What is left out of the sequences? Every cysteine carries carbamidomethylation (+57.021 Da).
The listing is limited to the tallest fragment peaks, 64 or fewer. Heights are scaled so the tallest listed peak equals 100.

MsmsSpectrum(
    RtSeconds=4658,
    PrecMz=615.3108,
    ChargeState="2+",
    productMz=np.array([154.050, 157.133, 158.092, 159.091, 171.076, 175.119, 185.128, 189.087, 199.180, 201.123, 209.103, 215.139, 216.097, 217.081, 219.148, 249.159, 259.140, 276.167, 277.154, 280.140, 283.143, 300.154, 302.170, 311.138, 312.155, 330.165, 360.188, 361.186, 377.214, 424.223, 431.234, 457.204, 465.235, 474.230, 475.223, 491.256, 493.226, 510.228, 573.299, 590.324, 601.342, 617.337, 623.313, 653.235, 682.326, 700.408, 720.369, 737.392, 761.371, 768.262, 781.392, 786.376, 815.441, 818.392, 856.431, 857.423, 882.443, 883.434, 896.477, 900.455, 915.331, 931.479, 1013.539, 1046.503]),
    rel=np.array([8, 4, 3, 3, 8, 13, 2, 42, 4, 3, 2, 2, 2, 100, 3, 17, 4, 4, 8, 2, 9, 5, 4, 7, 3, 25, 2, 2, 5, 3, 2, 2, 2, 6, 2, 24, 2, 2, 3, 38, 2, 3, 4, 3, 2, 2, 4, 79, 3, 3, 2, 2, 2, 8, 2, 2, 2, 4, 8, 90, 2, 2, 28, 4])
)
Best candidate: SEIYFVNTTR (secure)
Elemental formula: C55H84N14O18 | Error: -1.4 ppm | Matched intensity: 83% | Backbone bonds with an ion: 8 of 9 | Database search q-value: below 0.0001 | Observed mass: 1228.607 Da
Assignments: y1-NH3 (158.092) | y1 (175.119) | a2 (189.087) | NT internal (216.097) | b2 (217.081) | IY-CO internal (249.159) | y2-NH3 (259.140) | y2 (276.167) | IY internal (277.154) | YF-CO internal (283.143) | a3 (302.170) | YF internal (311.138) | b3-H2O (312.155) | b3 (330.165) | y3-NH3 (360.188) | FVN internal (361.186) | y3 (377.214) | IYF internal (424.223) | a4 (465.235) | y4-NH3 (474.230) | b4-H2O (475.223) | y4 (491.256) | b4 (493.226) | y5-NH3 (573.299) | y5 (590.324) | y6-NH3 (720.369) | y6 (737.392) | y7-H2O (882.443) | y7-NH3 (883.434) | y7 (900.455) | y8 (1013.539)
Another precursor seems to contribute: AHATEIYAAFDGCCEK [z=3] - b2 (209.103) | b3 (280.140) | b5 (510.228) | b6 (623.313) | y5 (653.235) | y6 (768.262) | b7 (786.376) | y7 (915.331)

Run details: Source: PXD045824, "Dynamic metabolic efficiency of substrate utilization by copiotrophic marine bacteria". Species in the dataset: Alteromonas macleodii and Ruegeria pomeroyi DSS-3. Experimental condition: strain: DSS-3; material: cells; medium: acetate. The sample was digested using trypsin. Data acquired on Orbitrap Fusion.